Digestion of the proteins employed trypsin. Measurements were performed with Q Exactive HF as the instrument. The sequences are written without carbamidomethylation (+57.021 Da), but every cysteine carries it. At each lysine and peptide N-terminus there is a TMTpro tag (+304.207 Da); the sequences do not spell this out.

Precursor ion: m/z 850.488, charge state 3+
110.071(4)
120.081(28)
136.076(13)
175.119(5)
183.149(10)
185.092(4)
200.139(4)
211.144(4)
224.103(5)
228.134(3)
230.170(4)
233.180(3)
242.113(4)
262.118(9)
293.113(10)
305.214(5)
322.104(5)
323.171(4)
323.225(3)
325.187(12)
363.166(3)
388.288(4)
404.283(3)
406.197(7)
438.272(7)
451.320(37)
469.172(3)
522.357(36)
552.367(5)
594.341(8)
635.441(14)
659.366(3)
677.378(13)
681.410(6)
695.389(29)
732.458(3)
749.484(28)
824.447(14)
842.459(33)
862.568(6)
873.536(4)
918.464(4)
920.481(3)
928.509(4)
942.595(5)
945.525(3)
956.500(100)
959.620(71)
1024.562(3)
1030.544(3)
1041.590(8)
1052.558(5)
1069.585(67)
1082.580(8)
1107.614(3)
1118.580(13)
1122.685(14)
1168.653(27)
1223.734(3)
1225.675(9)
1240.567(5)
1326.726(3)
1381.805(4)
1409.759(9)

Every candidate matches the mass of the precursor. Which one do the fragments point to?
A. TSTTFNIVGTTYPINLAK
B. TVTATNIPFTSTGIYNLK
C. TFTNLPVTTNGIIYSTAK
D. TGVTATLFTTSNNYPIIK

Answer: A

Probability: 0.99
Peak labels: {"120.081": "imm(F)", "136.076": "imm(Y)", "183.149": "int(PI-CO)", "200.139": "int(NI-CO)", "211.144": "int(PI)", "228.134": "int(NI)", "262.118": "int(FN)", "305.214": "tag ion", "325.187": "int(PIN)", "363.166": "int(TFN)", "438.272": "int(PINL)", "451.320": "y1", "522.357": "y2", "594.341": "b3", "635.441": "y3", "677.378": "b4-H2O", "695.389": "b4", "732.458": "y4-NH3", "749.484": "y4", "824.447": "b5-H2O", "842.459": "b5", "862.568": "y5", "928.509": "a6", "942.595": "y6-NH3", "956.500": "b6", "959.620": "y6", "1041.590": "a7", "1052.558": "b7-NH3", "1069.585": "b7", "1122.685": "y7", "1168.653": "b8", "1223.734": "y8", "1225.675": "b9", "1326.726": "b10", "1381.805": "y10", "1409.759": "b11-H2O"}